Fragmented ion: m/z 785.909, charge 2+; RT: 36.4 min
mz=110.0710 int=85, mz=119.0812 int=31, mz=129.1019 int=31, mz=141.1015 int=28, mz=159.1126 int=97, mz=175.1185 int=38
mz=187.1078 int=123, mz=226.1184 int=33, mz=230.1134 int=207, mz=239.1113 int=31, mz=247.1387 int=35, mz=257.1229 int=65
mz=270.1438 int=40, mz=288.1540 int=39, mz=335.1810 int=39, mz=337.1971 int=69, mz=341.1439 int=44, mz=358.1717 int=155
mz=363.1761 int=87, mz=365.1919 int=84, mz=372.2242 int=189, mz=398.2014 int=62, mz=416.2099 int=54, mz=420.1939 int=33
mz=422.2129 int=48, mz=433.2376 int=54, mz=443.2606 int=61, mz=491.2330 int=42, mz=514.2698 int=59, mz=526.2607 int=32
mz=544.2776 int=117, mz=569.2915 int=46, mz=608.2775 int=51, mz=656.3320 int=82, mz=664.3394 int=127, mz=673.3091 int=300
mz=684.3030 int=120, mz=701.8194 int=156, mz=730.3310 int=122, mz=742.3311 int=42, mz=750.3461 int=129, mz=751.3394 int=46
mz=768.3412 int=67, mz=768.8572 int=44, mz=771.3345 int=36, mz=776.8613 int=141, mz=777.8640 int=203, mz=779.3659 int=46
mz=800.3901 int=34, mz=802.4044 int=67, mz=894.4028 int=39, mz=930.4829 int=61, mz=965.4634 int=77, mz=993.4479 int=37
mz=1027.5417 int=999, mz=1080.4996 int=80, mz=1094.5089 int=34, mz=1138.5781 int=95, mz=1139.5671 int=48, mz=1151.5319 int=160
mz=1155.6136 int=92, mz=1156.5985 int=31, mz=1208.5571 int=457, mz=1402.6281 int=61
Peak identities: 372.2242 -> y3, 443.2606 -> y4, 930.4829 -> y9, 1027.5417 -> y10, 514.2698 -> y10 2+, 1155.6136 -> y11, 187.1078 -> b2, 288.1540 -> b3, 416.2099 -> b4, 544.2776 -> b5, 129.1019 -> y1-H2O, 1138.5781 -> y11-NH3, 569.2915 -> y11-H2O 2+, 270.1438 -> b3-H2O, 398.2014 -> b4-H2O, 526.2607 -> b5-H2O, 768.3412 -> b8-NH3, 159.1126 -> a2, 358.1717 -> int. TQQ
Peptide candidates: {"SVTQQPGSEITAPQK": "99%"}
Modified residues: none
Intensity explained: 39%
Backbone bonds with an ion: 7 of 14
Residues whose order the peaks leave open: S1-V2, G7-T11, P13-K15
Probable second peptide in the scan: IGGHGGEYGEEALQR [z=2] - 175.1185 -> y1, 365.1919 -> b4, 422.2129 -> b5, 608.2775 -> b7, 802.4044 -> y7, 965.4634 -> y8, 1094.5089 -> y9, 1151.5319 -> y10, 1208.5571 -> y11, 1402.6281 -> y13

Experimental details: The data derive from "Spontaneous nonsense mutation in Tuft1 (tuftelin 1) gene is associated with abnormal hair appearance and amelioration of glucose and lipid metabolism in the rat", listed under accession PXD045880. The sample was obtained from Rattus norvegicus. Conditions of this sample: strain: BXH6 recombinant inbred; material: liver; genotype: Tuft1 nonsense mutant. Proteins were cut into peptides with trypsin. Note that the data were acquired on Orbitrap Exploris 480 with HCD fragmentation.